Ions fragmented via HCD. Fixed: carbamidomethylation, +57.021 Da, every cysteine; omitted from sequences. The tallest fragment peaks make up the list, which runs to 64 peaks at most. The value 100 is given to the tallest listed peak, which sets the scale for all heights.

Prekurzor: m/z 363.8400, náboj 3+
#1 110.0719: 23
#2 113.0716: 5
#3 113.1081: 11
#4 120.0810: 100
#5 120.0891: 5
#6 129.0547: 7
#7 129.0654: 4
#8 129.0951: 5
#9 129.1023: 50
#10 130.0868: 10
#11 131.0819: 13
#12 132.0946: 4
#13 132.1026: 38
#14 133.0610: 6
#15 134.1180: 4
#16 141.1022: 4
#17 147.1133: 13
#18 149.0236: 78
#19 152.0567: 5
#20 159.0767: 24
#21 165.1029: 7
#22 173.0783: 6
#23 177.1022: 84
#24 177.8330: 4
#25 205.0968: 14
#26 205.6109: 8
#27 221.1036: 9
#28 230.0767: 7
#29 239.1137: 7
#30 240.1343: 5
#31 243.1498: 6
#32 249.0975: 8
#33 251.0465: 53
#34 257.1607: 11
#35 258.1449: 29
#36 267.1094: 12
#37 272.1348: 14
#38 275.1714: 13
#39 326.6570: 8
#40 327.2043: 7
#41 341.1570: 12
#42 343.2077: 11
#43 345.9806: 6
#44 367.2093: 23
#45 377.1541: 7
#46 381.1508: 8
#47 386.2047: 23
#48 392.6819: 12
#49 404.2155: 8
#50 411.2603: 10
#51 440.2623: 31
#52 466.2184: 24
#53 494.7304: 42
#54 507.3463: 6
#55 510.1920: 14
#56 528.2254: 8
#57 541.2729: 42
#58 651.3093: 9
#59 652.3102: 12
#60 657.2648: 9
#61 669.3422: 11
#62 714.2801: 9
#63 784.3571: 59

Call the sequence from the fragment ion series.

The precursor ion (m/z 363.8400, charge 3+) has a neutral mass of 1088.498 Da.

Take water plus a proton (19.018) as the start and read the y series from the C-terminus:
y1 147.1133: +128.0955 = K
y2 275.1714: +128.0581 = Q
y3 404.2155: +129.0441 = E
y4 541.2729: +137.0574 = H
y5 669.3422: +128.0693 = Q
y6 784.3571: +115.0149 = D
Going from the last y ion to the whole peptide (MH+): 305.15 = an unassigned stretch

That gives <305.15>DQHEQK; these steps do not settle the rest.

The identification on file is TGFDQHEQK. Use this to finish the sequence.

- TGF: calculated 305.138, observed 305.15
Peptide mass: 1088.489 Da (calculated).

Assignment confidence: strong, 90%
Ion assignments: Imm-F = 120.0810, int(GF-CO) = 177.1022, y6 = 784.3571, y1-H2O = 129.1023, y4 = 541.2729, y8 2+ = 494.7304, y2-NH3 = 258.1449, y7 2+ = 466.2184, b2 = 159.0767, y3-H2O = 386.2047, Imm-H = 110.0719, int(GF) = 205.0968, int(DQHE) = 510.1920, y1 = 147.1133, y2 = 275.1714, a2 = 131.0819, int(HE) = 267.1094, y6 2+ = 392.6819, y5-NH3 = 652.3102, y2-H2O = 257.1607, y5 = 669.3422, y1-NH3 = 130.0868, y3 = 404.2155, int(HE-H2O) = 249.0975, int(FDQH) = 528.2254, y5-NH3 2+ = 326.6570, int(DQH) = 381.1508, int(HE-CO) = 239.1137